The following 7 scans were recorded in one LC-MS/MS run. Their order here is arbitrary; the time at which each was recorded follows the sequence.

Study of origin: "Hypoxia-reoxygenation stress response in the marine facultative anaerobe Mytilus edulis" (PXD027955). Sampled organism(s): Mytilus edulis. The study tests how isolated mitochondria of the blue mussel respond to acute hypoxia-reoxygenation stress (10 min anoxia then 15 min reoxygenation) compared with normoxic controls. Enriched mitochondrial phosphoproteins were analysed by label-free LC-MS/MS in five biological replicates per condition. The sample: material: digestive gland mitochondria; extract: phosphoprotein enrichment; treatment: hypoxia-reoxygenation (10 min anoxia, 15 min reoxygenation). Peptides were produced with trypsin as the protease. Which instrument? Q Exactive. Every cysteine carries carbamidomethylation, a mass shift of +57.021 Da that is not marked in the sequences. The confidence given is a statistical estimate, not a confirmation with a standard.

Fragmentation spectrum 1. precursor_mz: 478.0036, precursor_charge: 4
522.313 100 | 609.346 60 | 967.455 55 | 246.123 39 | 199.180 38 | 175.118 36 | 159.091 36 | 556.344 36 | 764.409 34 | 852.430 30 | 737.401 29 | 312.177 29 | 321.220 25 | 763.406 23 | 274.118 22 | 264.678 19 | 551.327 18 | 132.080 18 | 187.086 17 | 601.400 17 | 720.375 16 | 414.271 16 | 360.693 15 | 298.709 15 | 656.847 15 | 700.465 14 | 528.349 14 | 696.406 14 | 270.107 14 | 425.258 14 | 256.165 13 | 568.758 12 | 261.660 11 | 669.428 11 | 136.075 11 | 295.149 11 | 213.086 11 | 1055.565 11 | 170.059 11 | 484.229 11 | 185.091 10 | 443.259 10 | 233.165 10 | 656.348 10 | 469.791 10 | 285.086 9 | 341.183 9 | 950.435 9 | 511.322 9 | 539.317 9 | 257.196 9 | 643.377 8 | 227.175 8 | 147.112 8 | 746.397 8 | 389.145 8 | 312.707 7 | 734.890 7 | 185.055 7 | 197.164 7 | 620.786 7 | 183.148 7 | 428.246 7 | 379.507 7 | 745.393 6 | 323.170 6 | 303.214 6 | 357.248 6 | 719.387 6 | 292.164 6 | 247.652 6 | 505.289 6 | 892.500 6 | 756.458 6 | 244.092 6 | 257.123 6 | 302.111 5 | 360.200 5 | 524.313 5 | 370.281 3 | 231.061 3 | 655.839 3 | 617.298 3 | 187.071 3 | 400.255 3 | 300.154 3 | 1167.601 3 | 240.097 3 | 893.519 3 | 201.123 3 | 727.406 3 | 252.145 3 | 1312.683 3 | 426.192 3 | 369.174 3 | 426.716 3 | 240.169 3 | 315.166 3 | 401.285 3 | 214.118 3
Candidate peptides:
#1 KKGEILSWDDQSPIHR 99%
Matched peaks: 522.313: y4, 609.346: y5, 967.455: y8, 246.123: int. SW-CO, 199.180: int. IL-CO, 175.118: y1, 159.091: imm W, 556.344: b5, 852.430: y7, 737.401: y6, 312.177: y2, 274.118: int. SW, 720.375: y6-NH3, 360.693: y6-NH3++, 528.349: a5, 425.258: y3, 568.758: y9-NH3++, 261.660: y4++, 669.428: b6, 295.149: y2-NH3, 484.229: y8++, 185.091: int. SP, 443.259: b4, 950.435: y8-NH3, 539.317: b5-NH3, 257.196: b2, 227.175: int. IL, 389.145: int. SWD, 620.786: y10++, 428.246: int. KGEI, 719.387: y6-H2O, 505.289: y4-NH3, 756.458: b7, 244.092: int. DQ, 302.111: int. WD, 360.200: y6-H2O++, 231.061: int. DD, 187.071: int. GE, 300.154: int. GEI, 201.123: int. LS, 426.716: y7++, 240.169: b2-NH3, 315.166: int. KGE
RT: 64.8 min

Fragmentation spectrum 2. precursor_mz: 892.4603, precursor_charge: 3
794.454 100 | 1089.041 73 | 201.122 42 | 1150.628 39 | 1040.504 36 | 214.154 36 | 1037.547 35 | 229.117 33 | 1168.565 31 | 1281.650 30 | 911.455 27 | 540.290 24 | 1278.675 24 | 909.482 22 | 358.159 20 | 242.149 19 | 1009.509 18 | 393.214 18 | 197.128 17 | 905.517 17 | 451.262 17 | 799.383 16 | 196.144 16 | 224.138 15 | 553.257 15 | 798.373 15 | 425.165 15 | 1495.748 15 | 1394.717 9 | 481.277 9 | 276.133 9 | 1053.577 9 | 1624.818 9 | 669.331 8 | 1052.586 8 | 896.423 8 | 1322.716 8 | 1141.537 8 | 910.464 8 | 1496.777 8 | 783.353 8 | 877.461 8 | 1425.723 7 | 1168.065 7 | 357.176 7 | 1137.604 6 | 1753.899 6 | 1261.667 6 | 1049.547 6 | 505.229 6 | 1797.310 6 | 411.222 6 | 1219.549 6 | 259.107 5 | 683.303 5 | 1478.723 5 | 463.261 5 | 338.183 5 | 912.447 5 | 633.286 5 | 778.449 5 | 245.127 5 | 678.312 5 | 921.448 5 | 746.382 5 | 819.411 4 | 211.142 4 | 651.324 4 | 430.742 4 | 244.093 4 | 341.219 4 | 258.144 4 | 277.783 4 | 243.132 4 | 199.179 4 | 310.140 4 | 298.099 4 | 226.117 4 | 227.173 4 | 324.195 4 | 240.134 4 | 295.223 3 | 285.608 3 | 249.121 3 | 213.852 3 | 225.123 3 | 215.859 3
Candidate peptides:
#1 QIVSAPPDDKETLLQELEEFAFR 99%
Matched peaks: 1089.041: y18++, 1040.504: y8, 214.154: a2, 1168.565: y9, 1281.650: b12, 911.455: y7, 540.290: y4, 242.149: b2, 799.383: y6 13C, 224.138: b2-H2O, 553.257: int. PPDDK, 798.373: y6, 425.165: int. PPDD, 1394.717: b13, 481.277: b5-H2O, 1624.818: y13, 669.331: y5, 1168.065: y20++, 411.222: b4-NH3, 651.324: y5-H2O, 341.219: b3, 258.144: int. VSA, 310.140: int. PPD, 324.195: b3-NH3, 240.134: int. VSA-H2O, 225.123: b2-NH3
RT: 148.3 min

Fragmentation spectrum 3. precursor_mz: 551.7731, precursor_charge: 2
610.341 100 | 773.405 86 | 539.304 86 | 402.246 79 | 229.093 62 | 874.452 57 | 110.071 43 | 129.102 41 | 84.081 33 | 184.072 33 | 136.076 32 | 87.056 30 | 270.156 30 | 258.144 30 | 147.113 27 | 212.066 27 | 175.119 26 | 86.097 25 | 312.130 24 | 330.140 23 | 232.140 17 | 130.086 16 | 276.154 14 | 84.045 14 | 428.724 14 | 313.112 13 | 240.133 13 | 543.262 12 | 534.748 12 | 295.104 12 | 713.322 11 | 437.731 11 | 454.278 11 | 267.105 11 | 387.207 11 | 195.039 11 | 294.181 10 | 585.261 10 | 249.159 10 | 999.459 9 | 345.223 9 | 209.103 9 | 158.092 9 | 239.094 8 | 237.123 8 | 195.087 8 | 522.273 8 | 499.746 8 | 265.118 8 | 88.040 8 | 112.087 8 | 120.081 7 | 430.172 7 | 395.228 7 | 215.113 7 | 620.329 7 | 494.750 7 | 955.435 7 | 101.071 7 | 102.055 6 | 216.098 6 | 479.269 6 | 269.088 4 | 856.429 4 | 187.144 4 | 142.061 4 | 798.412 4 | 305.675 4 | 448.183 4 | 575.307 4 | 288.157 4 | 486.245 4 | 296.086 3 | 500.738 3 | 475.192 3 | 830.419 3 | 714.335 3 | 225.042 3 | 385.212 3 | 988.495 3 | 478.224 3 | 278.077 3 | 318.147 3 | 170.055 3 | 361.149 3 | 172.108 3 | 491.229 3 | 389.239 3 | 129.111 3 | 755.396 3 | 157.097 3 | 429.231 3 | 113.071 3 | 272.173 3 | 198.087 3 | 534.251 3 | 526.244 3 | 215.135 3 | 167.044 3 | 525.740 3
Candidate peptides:
#1 NNTYAHGIGR 99%
Matched peaks: 610.341: y6, 773.405: y7, 539.304: y5, 402.246: y4, 229.093: b2, 874.452: y8, 110.071: imm H, 136.076: imm Y, 87.056: a1, 270.156: y5++, 212.066: b2-NH3, 175.119: y1, 86.097: imm L/I, 312.130: b3-H2O, 330.140: b3, 232.140: y2, 428.724: y8-H2O++, 313.112: b3-NH3, 543.262: precursor-NH3++, 437.731: y8++, 387.207: y7++, 345.223: y3, 209.103: int. AH, 158.092: y1-NH3, 237.123: int. TY-CO, 195.087: int. HG, 522.273: y5-NH3, 265.118: int. TY, 112.087: imm R-NH3, 215.113: y2-NH3, 494.750: y9++, 216.098: int. NT, 305.675: y6++, 475.192: b4-H2O, 988.495: y9, 198.087: int. NT-H2O
RT: 18.1 min

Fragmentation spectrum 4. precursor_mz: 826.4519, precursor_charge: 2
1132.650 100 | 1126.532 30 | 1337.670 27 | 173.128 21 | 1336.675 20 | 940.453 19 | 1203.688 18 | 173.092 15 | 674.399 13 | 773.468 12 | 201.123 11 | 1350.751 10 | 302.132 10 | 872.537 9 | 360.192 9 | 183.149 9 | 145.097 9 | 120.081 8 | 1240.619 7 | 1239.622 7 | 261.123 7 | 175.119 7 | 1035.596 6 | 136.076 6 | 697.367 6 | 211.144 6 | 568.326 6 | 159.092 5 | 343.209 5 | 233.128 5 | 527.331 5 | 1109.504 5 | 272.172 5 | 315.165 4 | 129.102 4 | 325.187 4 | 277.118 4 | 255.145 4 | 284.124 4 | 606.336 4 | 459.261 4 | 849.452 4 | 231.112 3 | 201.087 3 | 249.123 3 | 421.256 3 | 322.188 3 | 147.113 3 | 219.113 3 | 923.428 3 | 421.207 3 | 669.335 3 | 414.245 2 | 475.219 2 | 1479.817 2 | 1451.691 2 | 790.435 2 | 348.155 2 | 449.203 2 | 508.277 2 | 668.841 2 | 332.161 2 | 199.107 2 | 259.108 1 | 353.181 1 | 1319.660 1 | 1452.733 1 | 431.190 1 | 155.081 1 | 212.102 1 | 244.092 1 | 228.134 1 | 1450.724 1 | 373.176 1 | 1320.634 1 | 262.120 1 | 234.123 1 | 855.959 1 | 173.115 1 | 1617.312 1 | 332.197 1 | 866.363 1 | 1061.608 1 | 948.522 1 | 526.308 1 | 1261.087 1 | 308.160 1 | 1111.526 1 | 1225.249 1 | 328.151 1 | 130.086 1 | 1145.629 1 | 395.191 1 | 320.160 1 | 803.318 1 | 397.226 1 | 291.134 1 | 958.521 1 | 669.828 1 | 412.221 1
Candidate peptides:
#1 TAEFAPYVVFIAAPR 90%
Matched peaks: 1132.650: y10, 1203.688: y11, 173.092: b2, 674.399: y6, 773.468: y7, 1350.751: y12, 302.132: b3, 872.537: y8, 360.192: int. PYV, 145.097: a2, 120.081: imm F, 261.123: int. PY, 175.119: y1, 1035.596: y9, 136.076: imm Y, 343.209: y3, 233.128: int. PY-CO, 527.331: y5, 272.172: y2, 277.118: int. EF, 255.145: y2-NH3, 284.124: b3-H2O, 459.261: int. PYVV, 201.087: int. AE, 249.123: int. EF-CO, 219.113: int. FA, 421.207: a4, 414.245: y4, 348.155: int. AEF, 449.203: b4, 332.161: int. APY, 259.108: int. EF-H2O, 431.190: b4-H2O, 155.081: b2-H2O, 332.197: int. FIA
Probably co-isolated: SLNPLWNEEFVFR, 2+, precursor 825.92. Ions: 201.123: b2, 315.165: b3, 322.188: y2, 412.221: b4, 421.256: y3, 568.326: y4, 697.367: y5, 940.453: y7, 1126.532: y8, 1239.622: y9, 1336.675: y10
RT: 127.4 min

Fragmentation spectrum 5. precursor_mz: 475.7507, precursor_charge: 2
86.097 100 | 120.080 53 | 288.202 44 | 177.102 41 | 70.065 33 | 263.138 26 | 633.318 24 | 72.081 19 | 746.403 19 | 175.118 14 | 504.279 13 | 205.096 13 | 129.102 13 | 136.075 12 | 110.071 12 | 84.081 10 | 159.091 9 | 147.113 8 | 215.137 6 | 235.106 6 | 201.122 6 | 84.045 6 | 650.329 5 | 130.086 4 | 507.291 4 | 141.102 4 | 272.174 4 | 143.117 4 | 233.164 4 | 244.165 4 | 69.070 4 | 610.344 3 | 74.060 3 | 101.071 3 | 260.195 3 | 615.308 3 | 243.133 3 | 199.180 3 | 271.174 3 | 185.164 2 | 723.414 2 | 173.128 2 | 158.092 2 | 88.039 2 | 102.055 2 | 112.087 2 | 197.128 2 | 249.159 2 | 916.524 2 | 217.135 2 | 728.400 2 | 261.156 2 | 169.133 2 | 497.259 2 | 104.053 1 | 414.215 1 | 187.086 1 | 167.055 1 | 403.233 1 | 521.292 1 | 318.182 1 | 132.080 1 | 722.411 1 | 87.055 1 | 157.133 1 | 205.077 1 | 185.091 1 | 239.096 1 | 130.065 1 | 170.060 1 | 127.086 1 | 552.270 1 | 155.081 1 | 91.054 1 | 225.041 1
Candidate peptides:
#1 GFLETDLR 99%
Matched peaks: 86.097: imm L/I, 120.080: imm F, 288.202: y2, 177.102: a2, 633.318: y5, 746.403: y6, 175.118: y1, 504.279: y4, 205.096: b2, 215.137: int. LE-CO, 84.045: imm E-H2O, 74.060: imm T, 615.308: y5-H2O, 243.133: int. LE, 271.174: y2-NH3, 158.092: y1-NH3, 88.039: imm D, 102.055: imm E, 112.087: imm R-NH3, 728.400: y6-H2O, 187.086: b2-H2O, 403.233: y3, 318.182: b3
RT: 79.7 min

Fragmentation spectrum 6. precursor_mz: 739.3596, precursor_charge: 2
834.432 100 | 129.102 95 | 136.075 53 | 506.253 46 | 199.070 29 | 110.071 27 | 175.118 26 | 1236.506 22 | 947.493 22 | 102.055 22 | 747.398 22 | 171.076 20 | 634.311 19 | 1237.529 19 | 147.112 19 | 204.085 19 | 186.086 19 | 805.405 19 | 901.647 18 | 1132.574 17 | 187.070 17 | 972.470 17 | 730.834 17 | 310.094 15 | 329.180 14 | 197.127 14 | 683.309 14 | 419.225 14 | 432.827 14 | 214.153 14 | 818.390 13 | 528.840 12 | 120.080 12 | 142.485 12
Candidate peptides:
#1 ESEGQISLQSGTNK 99%
Matched peaks: 834.432: y8, 129.102: y1-H2O, 506.253: y5, 199.070: b2-H2O, 102.055: a1, 747.398: y7, 634.311: y6, 147.112: y1, 1132.574: y11, 972.470: b9, 730.834: precursor-NH3++, 329.180: int. QIS, 419.225: y4
RT: 43.4 min

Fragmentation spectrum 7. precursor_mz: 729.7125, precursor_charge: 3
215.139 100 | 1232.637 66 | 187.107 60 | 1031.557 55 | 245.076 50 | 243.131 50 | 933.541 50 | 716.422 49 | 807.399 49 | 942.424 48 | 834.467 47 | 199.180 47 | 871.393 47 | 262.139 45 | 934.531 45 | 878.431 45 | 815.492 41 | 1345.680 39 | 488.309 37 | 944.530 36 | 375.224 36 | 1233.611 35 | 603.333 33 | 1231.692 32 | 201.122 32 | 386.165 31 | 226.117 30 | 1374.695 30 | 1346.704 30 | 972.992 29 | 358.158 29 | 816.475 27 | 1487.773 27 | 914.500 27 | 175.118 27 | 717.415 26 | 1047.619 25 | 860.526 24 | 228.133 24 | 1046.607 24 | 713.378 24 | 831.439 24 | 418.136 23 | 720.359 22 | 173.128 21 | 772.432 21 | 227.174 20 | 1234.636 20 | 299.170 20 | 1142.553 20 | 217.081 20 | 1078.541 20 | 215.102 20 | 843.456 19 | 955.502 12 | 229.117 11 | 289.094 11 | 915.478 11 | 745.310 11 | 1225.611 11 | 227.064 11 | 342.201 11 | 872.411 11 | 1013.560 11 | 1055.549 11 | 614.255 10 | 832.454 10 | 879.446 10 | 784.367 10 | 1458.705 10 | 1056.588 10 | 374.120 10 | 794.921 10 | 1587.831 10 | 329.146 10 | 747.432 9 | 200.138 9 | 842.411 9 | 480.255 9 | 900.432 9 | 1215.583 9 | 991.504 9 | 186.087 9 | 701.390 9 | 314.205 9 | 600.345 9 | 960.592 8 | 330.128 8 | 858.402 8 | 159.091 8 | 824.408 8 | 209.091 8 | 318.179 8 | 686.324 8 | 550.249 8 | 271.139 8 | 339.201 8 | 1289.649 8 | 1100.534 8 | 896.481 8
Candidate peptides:
#1 LEDELNKICQEVLDLLDK 99%
Matched peaks: 215.139: a2, 1232.637: y10, 243.131: b2, 716.422: y6, 262.139: y2, 815.492: y7, 1345.680: y11, 488.309: y4, 944.530: y8, 375.224: y3, 603.333: y5, 972.992: y16++, 358.158: b3, 418.136: int. CQE, 955.502: b8, 915.478: y15++, 1225.611: b10-H2O, 342.201: int. EVL, 1055.549: y9-NH3, 374.120: int. EDE, 1587.831: y13, 842.411: b7, 1215.583: y10-NH3, 824.408: b7-H2O
RT: 151.6 min